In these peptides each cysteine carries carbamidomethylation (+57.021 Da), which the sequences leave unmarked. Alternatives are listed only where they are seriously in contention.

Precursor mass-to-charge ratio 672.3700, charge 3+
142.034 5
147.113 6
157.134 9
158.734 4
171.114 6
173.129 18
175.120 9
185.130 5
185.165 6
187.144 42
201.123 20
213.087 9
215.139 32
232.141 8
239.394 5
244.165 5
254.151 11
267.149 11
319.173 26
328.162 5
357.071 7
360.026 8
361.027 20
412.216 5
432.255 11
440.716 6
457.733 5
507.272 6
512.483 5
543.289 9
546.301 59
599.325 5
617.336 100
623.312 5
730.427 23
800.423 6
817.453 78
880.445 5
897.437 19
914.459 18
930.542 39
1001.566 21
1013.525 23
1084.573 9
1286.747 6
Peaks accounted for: 175.120 y1+ | 232.141 y2+ | 319.173 y3+ | 432.255 y4+ | 546.301 y5+ | 617.336 y6+ | 730.427 y7+ | 817.453 y8+ | 930.542 y9+ | 1001.566 y10+ | 215.139 b2+ | 800.423 b7+ | 914.459 b8+ | 1013.525 b9+ | 1084.573 b10+ | 599.325 y6-H2O+ | 897.437 b8-NH3+ | 187.144 a2+ | 157.134 internal-AL-CO | 171.114 internal-VA | 173.129 internal-LS-CO | 185.130 internal-AL | 201.123 internal-LS
What it could be:
* TLLNTQENVALSLANISGR selected as M+1 [fairly confident]
Modified residues: none; Chemical formula: C85H148N26O30; Monoisotopic mass: 2013.0855 Da; Explained intensity: 79%; Protein: Mitoferrin-1 (SLC25A37, Q9NYZ2); Residues whose order the peaks leave open: T1-L2, L3-E7

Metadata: The sample was sourced from Homo sapiens. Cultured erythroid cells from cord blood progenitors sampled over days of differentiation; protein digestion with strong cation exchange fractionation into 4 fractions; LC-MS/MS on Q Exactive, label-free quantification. Recorded for this sample: material: cord blood-derived erythroid cells; fraction: SCX fraction 3; method: Q Exactive, label-free. Digestion of the proteins employed trypsin. For these spectra the fragmentation method was HCD.